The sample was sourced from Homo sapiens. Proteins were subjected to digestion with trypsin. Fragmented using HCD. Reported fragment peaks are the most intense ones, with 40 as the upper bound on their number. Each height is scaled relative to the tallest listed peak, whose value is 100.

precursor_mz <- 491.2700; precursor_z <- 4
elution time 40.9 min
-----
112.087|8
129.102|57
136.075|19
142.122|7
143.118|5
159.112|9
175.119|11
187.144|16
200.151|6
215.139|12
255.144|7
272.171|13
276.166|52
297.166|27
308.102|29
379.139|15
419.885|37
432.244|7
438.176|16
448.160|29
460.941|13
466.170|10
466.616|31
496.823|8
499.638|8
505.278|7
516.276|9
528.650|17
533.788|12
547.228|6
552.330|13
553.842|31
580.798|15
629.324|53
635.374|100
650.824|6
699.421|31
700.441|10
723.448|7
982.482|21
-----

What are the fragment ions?
175.119 y1; 272.171 y2; 723.448 y7; 496.823 y9^2+; 553.842 y10^2+; 635.374 y11^2+; 699.421 y12^2+; 466.616 y12^3+; 499.638 y13^3+; 528.650 y14^3+; 552.330 y15^3+; 255.144 y2-NH3; 505.278 internal VKYN; 112.087 Imm-R-NH3; 136.075 Imm-Y

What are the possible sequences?
M(ox)C(cam)ASVKYNIRGPALIPR
Probability correct: 90%

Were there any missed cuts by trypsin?
Yes, 2: after K6 and R10.

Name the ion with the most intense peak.
Assignment for m/z 635.374: y11^2+, i.e. the last 11 residues (YNIRGPALIPR), charge 2+.

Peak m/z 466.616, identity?
m/z 466.616 represents y12^3+, namely the last 12 residues (KYNIRGPALIPR), charge 3+.

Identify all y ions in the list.
y1, y2, y7, y9, y10, y11, y12, y13, y14 and y15.